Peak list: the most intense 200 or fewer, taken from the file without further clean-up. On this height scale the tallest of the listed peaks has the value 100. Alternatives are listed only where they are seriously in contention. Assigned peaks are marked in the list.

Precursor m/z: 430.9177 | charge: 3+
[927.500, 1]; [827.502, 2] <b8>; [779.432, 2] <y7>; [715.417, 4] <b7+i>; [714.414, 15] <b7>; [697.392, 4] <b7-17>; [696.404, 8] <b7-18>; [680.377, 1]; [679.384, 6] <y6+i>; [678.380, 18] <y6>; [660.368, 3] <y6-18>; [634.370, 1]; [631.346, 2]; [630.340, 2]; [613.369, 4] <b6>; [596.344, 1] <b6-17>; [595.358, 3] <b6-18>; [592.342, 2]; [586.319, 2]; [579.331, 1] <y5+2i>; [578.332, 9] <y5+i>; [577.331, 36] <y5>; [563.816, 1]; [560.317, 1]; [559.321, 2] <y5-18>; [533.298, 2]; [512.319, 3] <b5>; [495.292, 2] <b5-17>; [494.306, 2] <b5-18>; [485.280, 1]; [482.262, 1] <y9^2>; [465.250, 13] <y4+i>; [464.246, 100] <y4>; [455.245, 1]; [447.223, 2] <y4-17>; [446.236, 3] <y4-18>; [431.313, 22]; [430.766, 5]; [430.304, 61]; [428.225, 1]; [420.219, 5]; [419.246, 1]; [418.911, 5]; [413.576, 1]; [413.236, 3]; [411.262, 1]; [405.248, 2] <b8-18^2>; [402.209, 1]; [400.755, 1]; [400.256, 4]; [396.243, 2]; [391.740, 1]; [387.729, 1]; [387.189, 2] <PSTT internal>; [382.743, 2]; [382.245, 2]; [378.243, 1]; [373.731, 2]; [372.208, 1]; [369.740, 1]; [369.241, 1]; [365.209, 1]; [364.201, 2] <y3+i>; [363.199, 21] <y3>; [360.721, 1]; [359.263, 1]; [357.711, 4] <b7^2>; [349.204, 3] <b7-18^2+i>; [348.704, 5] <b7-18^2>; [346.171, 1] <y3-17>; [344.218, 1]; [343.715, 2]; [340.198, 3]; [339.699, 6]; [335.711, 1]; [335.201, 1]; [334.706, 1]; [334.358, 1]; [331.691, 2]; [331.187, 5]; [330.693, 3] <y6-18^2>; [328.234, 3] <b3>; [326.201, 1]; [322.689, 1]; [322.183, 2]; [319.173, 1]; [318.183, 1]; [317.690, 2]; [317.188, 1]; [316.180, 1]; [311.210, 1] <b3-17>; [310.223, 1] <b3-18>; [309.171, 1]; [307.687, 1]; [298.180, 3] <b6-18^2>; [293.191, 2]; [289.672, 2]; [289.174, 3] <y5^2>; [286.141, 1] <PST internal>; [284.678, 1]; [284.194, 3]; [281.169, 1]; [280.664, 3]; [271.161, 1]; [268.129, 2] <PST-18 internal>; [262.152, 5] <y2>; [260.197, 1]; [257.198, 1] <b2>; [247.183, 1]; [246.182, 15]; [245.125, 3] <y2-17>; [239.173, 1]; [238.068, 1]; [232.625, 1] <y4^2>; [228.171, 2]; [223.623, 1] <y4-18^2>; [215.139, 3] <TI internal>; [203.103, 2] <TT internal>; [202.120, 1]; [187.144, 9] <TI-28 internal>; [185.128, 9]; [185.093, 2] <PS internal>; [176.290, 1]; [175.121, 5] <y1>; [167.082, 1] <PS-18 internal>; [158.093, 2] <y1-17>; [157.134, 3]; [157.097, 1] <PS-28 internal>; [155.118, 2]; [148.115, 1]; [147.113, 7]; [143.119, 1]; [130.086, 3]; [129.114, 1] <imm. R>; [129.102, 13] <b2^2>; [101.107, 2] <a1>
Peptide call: KKAPSTTITTSR - 99%
Molecular formula: C54H99N17O19; Error: +0.7 ppm; Matched intensity: 59%; Protein: Uncharacterized protein (Amuc_1910, B2UNK8); Protein positions: 385-396; Residues the ladder does not order: P4-S5

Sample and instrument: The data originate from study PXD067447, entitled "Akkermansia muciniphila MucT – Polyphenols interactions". Taxon: Akkermansia muciniphila ATCC BAA-835. Conditions of this sample: strain: MucT (ATCC BAA-835); material: cells; medium: basal medium; treatment: vehicle control; time: 21 h. Digestion protease: trypsin. Tandem mass spectra were obtained on Orbitrap Exploris 480 by means of HCD fragmentation.